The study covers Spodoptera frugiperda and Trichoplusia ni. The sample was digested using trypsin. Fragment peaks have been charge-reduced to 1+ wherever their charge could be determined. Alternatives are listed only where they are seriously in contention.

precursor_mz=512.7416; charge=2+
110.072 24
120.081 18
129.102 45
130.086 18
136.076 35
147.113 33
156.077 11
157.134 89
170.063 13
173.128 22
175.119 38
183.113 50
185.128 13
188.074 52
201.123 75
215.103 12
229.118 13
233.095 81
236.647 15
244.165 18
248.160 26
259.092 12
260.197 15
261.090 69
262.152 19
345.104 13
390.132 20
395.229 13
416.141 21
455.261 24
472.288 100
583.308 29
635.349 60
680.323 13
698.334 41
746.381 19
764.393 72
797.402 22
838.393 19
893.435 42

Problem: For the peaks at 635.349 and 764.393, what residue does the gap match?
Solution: The two peaks differ by 129.044; this matches glutamate (E), residue mass 129.043.

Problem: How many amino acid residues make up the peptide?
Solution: It contains 8 residues.

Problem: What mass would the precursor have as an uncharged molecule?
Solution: The neutral mass is 1023.469 Da, from (m/z − 1.00728) × 2.

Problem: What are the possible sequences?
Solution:
* MEEYPLSR (confident, 99%)

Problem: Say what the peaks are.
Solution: y4 472.288 | a2 233.095 | internal-LS 201.123 | y6 764.393 | b2 261.090 | y5 635.349 | internal-LS-H2O 183.113 | y7 893.435 | y1 175.119 | imm Y 136.076 | y4-NH3 455.261 | internal-LS-CO 173.128 | b3 390.132 | y2 262.152 | y6-H2O 746.381 | y4(2+) 236.647 | internal-EE 259.092

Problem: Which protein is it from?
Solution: Nuclear pore complex protein Nup205 (LOC118262744, A0A9R0CV45, Spodoptera frugiperda), residues 687 to 694; the same sequence is also encoded elsewhere (other genes: 2).